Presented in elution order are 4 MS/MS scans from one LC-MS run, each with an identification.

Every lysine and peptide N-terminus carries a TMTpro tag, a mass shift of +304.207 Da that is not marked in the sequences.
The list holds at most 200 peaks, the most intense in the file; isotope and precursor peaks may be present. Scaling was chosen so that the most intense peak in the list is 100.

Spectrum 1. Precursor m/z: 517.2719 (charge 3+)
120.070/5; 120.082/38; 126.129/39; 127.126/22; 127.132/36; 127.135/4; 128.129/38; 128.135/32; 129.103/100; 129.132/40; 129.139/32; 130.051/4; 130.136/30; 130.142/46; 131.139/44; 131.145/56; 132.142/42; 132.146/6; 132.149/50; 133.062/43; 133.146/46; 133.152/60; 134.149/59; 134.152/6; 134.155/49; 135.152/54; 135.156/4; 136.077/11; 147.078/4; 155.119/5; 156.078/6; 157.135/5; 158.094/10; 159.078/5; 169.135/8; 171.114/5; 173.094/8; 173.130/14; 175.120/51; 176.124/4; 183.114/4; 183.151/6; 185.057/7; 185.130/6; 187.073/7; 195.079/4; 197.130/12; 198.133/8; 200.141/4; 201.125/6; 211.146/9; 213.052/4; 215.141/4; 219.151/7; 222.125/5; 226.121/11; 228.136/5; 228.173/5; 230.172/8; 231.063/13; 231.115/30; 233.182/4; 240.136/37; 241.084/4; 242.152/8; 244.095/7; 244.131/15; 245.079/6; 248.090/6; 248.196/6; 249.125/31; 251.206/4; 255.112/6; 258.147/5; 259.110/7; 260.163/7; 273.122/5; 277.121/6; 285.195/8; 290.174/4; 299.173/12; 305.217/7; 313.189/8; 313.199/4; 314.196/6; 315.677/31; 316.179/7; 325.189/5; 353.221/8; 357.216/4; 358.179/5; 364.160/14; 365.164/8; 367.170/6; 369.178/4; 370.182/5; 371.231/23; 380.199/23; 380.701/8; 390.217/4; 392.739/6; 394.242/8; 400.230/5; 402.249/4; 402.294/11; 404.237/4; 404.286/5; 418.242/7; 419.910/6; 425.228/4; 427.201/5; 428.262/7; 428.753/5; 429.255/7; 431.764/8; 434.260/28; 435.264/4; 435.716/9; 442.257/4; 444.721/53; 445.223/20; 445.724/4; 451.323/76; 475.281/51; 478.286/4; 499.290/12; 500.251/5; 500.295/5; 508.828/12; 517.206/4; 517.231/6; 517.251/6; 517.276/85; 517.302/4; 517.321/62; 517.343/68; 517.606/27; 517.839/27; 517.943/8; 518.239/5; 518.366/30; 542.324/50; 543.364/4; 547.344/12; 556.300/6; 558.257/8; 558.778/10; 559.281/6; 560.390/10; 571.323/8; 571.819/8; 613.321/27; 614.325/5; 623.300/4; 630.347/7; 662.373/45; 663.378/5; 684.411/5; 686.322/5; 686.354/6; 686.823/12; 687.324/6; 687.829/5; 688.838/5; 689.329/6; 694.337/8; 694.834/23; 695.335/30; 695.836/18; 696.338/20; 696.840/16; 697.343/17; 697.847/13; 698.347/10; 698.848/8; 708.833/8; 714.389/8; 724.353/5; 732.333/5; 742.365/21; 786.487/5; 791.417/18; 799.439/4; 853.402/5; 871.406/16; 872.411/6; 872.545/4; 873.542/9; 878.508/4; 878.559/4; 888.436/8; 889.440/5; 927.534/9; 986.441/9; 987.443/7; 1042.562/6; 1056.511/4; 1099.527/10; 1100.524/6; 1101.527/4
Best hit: ELDEEGNQRR
Confidence in the match: 99%
Mass error: +7.9 ppm
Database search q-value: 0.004
Fragment assignments: tag reporter (126.129) | tag reporter (127.126) | tag reporter (127.132) | tag reporter (127.135) | tag reporter (128.129) | tag reporter (128.135) | tag reporter (129.132) | tag reporter (129.139) | tag reporter (130.136) | tag reporter (130.142) | tag reporter (131.139) | tag reporter (131.145) | tag reporter (132.142) | tag reporter (132.146) | tag reporter (132.149) | tag reporter (133.146) | tag reporter (133.152) | tag reporter (134.149) | tag reporter (134.152) | tag reporter (134.155) | tag reporter (135.152) | tag reporter (135.156) | y(1)-NH3 (158.094) | y(1) (175.120) | y(1) M+1 (176.124) | whole tag (305.217) | y(5) 2+ (315.677) | y(5) 2+ M+1 (316.179) | y(6) 2+ (380.199) | y(6) 2+ M+1 (380.701) | b(1) (434.260) | b(1) M+1 (435.264) | y(7)-H2O 2+ (435.716) | y(3)-NH3 (442.257) | y(7) 2+ (444.721) | y(7) 2+ M+1 (445.223) | y(7) 2+ M+2 (445.724) | b(2) (547.344) | y(4)-NH3 (556.300) | y(9) 2+ (558.778) | y(9) 2+ M+1 (559.281) | y(5)-NH3 (613.321) | y(5)-NH3 M+1 (614.325) | y(5) (630.347) | b(3) (662.373) | b(3) M+1 (663.378) | y(6)-NH3 (742.365) | b(4) (791.417) | y(7)-NH3 (871.406) | y(7)-NH3 M+1 (872.411) | y(7) (888.436) | y(7) M+1 (889.440) | y(8)-NH3 (986.441) | y(8)-NH3 M+1 (987.443) | y(9)-NH3 (1099.527) | y(9)-NH3 M+1 (1100.524) | y(9)-NH3 M+2 (1101.527)

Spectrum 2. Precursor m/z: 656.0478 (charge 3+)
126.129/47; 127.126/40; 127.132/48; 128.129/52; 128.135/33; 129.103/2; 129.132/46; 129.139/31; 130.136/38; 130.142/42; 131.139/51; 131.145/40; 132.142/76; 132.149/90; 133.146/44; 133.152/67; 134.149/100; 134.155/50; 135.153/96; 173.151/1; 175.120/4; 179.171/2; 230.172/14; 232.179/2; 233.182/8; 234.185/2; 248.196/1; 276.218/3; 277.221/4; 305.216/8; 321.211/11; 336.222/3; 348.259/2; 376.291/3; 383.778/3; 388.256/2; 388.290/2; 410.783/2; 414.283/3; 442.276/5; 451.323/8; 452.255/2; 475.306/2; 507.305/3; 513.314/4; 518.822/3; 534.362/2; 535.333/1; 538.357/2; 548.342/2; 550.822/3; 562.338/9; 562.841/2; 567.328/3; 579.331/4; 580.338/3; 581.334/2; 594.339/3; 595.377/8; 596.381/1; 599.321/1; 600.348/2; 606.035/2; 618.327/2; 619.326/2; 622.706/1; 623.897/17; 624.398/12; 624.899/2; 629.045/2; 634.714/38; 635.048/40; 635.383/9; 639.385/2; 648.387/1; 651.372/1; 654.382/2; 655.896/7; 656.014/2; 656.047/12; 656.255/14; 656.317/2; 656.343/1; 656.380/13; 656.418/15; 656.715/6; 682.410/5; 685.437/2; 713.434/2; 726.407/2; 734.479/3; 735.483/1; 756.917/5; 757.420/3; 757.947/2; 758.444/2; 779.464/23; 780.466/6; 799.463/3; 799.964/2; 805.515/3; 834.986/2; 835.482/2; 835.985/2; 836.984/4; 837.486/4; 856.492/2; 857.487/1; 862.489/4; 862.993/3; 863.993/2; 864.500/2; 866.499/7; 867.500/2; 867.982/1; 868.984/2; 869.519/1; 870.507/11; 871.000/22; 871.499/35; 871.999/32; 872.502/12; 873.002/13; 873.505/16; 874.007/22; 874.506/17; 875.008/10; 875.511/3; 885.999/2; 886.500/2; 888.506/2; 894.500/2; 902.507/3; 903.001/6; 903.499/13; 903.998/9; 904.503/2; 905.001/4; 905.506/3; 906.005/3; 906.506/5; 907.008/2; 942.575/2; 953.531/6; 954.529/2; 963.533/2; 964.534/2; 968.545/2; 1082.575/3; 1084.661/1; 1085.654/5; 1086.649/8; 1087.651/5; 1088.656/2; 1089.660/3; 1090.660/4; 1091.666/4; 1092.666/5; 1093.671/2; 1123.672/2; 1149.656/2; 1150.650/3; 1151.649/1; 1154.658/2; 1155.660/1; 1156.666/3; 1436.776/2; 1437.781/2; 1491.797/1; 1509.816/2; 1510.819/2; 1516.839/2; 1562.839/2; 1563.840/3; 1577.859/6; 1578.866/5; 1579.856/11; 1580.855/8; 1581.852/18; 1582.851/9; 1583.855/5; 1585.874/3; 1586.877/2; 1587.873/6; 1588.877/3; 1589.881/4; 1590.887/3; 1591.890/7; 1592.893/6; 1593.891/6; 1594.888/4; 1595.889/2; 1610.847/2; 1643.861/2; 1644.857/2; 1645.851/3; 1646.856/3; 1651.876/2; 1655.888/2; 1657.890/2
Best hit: M[+15.9949]KESSPSGSK
Confidence in the match: 90%
Mass error: +9.8 ppm
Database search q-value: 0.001
Fragment assignments: tag reporter (126.129) | tag reporter (127.126) | tag reporter (127.132) | tag reporter (128.129) | tag reporter (128.135) | tag reporter (129.132) | tag reporter (129.139) | tag reporter (130.136) | tag reporter (130.142) | tag reporter (131.139) | tag reporter (131.145) | tag reporter (132.142) | tag reporter (132.149) | tag reporter (133.146) | tag reporter (133.152) | tag reporter (134.149) | tag reporter (134.155) | tag reporter (135.153) | whole tag (305.216) | y(1) (451.323) | b(1) (452.255) | b(3) 2+ (507.305) | y(2) (538.357) | b(4) 2+ (550.822) | b(5) 2+ (594.339) | y(3) (595.377) | y(3) M+1 (596.381) | prec-CH4SO 3+ (634.714) | prec-CH4SO 3+ M+1 (635.048) | prec-CH4SO 3+ M+2 (635.383) | prec 3+ (656.047) | y(4) (682.410) | y(9) 2+ (757.947) | y(9) 2+ M+1 (758.444) | y(5) (779.464) | y(5) M+1 (780.466) | y(6) (866.499) | y(6) M+1 (867.500) | y(7) (953.531) | y(7) M+1 (954.529) | y(8) (1082.575) | b(5)-CH4SO (1123.672)

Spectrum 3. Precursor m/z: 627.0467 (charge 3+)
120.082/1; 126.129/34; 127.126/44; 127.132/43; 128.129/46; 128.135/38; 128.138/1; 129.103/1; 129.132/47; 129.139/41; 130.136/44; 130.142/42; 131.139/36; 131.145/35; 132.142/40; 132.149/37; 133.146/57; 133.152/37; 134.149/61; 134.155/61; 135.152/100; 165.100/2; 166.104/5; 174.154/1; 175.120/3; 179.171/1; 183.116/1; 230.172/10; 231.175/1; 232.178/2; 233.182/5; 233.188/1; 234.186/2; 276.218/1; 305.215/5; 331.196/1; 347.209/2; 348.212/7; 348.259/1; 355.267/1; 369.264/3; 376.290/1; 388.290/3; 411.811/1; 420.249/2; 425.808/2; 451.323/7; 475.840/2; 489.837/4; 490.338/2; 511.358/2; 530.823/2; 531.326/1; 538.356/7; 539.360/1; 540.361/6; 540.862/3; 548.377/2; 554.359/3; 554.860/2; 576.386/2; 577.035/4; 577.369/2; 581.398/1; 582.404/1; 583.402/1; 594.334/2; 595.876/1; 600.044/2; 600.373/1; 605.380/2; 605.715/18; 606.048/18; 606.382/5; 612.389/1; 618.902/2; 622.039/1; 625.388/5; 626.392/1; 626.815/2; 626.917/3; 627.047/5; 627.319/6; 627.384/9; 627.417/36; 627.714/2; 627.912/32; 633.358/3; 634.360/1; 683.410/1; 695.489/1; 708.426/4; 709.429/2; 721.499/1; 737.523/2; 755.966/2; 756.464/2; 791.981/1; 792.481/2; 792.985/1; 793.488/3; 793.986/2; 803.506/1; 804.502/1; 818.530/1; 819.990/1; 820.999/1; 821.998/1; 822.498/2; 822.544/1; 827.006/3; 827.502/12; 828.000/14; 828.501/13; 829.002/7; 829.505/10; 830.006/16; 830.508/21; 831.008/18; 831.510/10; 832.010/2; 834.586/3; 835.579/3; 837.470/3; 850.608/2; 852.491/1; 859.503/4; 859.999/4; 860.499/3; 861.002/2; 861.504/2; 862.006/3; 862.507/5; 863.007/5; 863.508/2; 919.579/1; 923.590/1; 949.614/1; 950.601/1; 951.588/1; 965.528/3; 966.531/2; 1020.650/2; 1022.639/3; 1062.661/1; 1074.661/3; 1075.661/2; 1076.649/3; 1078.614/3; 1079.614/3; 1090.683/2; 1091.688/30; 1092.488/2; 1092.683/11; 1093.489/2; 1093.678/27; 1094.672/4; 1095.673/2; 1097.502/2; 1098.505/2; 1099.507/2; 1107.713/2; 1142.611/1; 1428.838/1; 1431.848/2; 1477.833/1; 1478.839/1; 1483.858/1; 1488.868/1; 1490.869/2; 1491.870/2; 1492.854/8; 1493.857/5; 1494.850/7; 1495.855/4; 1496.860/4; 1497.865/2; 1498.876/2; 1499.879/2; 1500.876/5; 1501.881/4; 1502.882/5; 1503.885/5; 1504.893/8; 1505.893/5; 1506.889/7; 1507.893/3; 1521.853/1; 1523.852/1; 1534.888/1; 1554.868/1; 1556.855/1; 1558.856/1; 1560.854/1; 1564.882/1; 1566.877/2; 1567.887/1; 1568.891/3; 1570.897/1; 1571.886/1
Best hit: KLQEM[+15.9949]SSK
Confidence in the match: 90%
Mass error: +6.2 ppm
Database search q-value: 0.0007
Fragment assignments: tag reporter (126.129) | tag reporter (127.126) | tag reporter (127.132) | tag reporter (128.129) | tag reporter (128.135) | tag reporter (128.138) | tag reporter (129.132) | tag reporter (129.139) | tag reporter (130.136) | tag reporter (130.142) | tag reporter (131.139) | tag reporter (131.145) | tag reporter (132.142) | tag reporter (132.149) | tag reporter (133.146) | tag reporter (133.152) | tag reporter (134.149) | tag reporter (134.155) | tag reporter (135.152) | whole tag (305.215) | b(1) 2+ (369.264) | b(2) 2+ (425.808) | y(1) (451.323) | b(3) 2+ (489.837) | b(3) 2+ M+1 (490.338) | y(2) (538.356) | y(2) M+1 (539.360) | b(4) 2+ (554.359) | b(4) 2+ M+1 (554.860) | prec-CH4SO 3+ (605.715) | prec-CH4SO 3+ M+1 (606.048) | prec-CH4SO 3+ M+2 (606.382) | y(3) (625.388) | y(3) M+1 (626.392) | prec 3+ (627.047) | prec 3+ M+1 (627.384) | prec 3+ M+2 (627.714) | y(4)-CH4SO (708.426) | y(4)-CH4SO M+1 (709.429) | b(1) (737.523) | y(5)-CH4SO (837.470) | b(2) (850.608) | y(6)-CH4SO (965.528) | y(6)-CH4SO M+1 (966.531) | y(7)-CH4SO (1078.614) | y(7)-CH4SO M+1 (1079.614) | b(4)-NH3 (1090.683) | b(4) (1107.713) | y(7) (1142.611)

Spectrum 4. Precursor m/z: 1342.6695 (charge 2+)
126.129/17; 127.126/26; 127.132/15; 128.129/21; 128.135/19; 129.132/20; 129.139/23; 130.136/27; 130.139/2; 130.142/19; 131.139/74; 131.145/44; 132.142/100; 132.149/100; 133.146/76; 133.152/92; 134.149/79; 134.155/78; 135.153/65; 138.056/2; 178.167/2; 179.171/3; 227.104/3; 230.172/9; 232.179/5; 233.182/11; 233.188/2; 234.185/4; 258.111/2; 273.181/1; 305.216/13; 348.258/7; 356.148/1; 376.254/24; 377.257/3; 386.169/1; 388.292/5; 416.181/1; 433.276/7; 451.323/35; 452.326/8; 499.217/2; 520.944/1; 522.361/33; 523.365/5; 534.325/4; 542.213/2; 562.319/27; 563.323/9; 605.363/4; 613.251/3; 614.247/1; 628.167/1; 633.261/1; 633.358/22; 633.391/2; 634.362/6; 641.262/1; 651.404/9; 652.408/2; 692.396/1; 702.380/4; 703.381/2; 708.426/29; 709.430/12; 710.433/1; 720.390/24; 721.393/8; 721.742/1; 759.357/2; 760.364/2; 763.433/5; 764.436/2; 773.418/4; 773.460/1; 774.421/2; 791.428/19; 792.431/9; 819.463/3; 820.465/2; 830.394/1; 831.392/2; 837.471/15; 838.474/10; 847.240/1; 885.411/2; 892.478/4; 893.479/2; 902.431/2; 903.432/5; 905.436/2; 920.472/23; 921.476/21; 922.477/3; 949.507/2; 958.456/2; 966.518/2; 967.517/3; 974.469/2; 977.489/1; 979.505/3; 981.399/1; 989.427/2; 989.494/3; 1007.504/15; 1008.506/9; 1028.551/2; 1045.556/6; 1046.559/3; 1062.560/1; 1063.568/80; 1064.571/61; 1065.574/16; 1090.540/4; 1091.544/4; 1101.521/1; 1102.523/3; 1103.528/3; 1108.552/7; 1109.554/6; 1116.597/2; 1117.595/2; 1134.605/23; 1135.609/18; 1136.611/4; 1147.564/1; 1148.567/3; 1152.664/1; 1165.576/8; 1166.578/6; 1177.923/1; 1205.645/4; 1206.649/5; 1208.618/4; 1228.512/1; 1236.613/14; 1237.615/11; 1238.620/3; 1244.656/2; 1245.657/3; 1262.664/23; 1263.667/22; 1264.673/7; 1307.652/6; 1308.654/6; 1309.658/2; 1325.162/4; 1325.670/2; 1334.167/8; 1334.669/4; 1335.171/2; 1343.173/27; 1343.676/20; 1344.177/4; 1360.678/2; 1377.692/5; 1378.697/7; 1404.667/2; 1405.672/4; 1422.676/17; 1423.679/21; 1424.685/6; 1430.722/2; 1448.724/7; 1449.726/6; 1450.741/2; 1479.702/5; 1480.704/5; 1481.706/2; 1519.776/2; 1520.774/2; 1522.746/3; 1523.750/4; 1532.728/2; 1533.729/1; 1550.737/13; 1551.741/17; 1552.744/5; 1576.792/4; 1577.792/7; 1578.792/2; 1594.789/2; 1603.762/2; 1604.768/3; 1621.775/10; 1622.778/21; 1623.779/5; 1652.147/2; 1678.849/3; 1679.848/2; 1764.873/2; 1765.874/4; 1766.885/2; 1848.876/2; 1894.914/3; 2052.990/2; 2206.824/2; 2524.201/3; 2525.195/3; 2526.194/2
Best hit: AGEASAESTGAADGAAPEEGEAK
Confidence in the match: 99%
Mass error: +6.5 ppm
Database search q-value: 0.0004
Fragment assignments: tag reporter (126.129) | tag reporter (127.126) | tag reporter (127.132) | tag reporter (128.129) | tag reporter (128.135) | tag reporter (129.132) | tag reporter (129.139) | tag reporter (130.136) | tag reporter (130.139) | tag reporter (130.142) | tag reporter (131.139) | tag reporter (131.145) | tag reporter (132.142) | tag reporter (132.149) | tag reporter (133.146) | tag reporter (133.152) | tag reporter (134.149) | tag reporter (134.155) | tag reporter (135.153) | int PE (227.104) | int GEA (258.111) | whole tag (305.216) | a(1) (348.258) | int PEE (356.148) | b(1) (376.254) | b(1) M+1 (377.257) | b(2) (433.276) | y(1) (451.323) | y(1) M+1 (452.326) | y(2) (522.361) | y(2) M+1 (523.365) | a(3) (534.325) | int PEEGE (542.213) | b(3) (562.319) | b(3) M+1 (563.323) | a(4) (605.363) | int PEEGEA (613.251) | b(4) (633.358) | y(3)-H2O (633.391) | b(4) M+1 (634.362) | y(3) (651.404) | y(3) M+1 (652.408) | a(5) (692.396) | b(5)-H2O (702.380) | b(5)-H2O M+1 (703.381) | y(4) (708.426) | y(4) M+1 (709.430) | y(4) M+2 (710.433) | b(5) (720.390) | b(5) M+1 (721.393) | a(6) (763.433) | a(6) M+1 (764.436) | b(6)-H2O (773.418) | b(6)-H2O M+1 (774.421) | b(6) (791.428) | b(6) M+1 (792.431) | y(5)-H2O (819.463) | y(5)-H2O M+1 (820.465) | y(5) (837.471) | y(5) M+1 (838.474) | a(7) (892.478) | a(7) M+1 (893.479) | b(7) (920.472) | b(7) M+1 (921.476) | b(7) M+2 (922.477) | y(6) (966.518) | y(6) M+1 (967.517) | y(18)-NH3 2+ (974.469) | a(8) (979.505) | b(8)-H2O (989.494) | b(8) (1007.504) | b(8) M+1 (1008.506) | y(7)-H2O (1045.556) | y(7)-H2O M+1 (1046.559) | y(7) (1063.568) | y(7) M+1 (1064.571) | y(7) M+2 (1065.574) | b(9)-H2O (1090.540) | b(9)-H2O M+1 (1091.544) | b(9) (1108.552) | b(9) M+1 (1109.554) | y(8)-H2O (1116.597) | y(8)-H2O M+1 (1117.595) | y(8) (1134.605) | y(8) M+1 (1135.609) | y(8) M+2 (1136.611) | b(10)-H2O (1147.564) | b(10) (1165.576) | b(10) M+1 (1166.578) | y(9) (1205.645) | y(9) M+1 (1206.649) | a(11) (1208.618) | b(11) (1236.613) | b(11) M+1 (1237.615) | b(11) M+2 (1238.620) | y(10)-H2O (1244.656) | y(10)-H2O M+1 (1245.657) | y(10) (1262.664) | y(10) M+1 (1263.667) | y(10) M+2 (1264.673) | b(12) (1307.652) | b(12) M+1 (1308.654) | b(12) M+2 (1309.658) | prec-NH3 2+ (1334.167) | prec-NH3 2+ M+1 (1334.669) | prec-NH3 2+ M+2 (1335.171) | y(11)-NH3 (1360.678) | y(11) (1377.692) | y(11) M+1 (1378.697) | b(13)-H2O (1404.667) | b(13)-H2O M+1 (1405.672) | b(13) (1422.676) | b(13) M+1 (1423.679) | b(13) M+2 (1424.685) | y(12)-H2O (1430.722) | y(12) (1448.724) | y(12) M+1 (1449.726) | y(12) M+2 (1450.741) | b(14) (1479.702) | b(14) M+1 (1480.704) | b(14) M+2 (1481.706) | y(13) (1519.776) | y(13) M+1 (1520.774) | a(15) (1522.746) | a(15) M+1 (1523.750) | b(15)-H2O (1532.728) | b(15)-H2O M+1 (1533.729) | b(15) (1550.737) | b(15) M+1 (1551.741) | b(15) M+2 (1552.744) | y(14) (1576.792) | y(14) M+1 (1577.792) | y(14) M+2 (1578.792) | b(16)-H2O (1603.762) | b(16)-H2O M+1 (1604.768) | b(16) (1621.775) | y(16) (1764.873) | y(16) M+1 (1765.874) | y(16) M+2 (1766.885)

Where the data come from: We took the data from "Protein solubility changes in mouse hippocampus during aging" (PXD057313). Organism: Mus musculus. Hippocampal tissue fractions run on short gels, in-gel trypsin digestion, TMT18-plex labelling, pooled, basic pH RP fractionation, nano C18 90 min gradient LC-MS/MS on Orbitrap Exploris 480, data-dependent HCD. Experimental condition: run type: fraction series; material: hippocampus; fraction: 7. The peptides result from digestion with trypsin. Mass spectrometer: Orbitrap Exploris 480. Fragmentation method: HCD.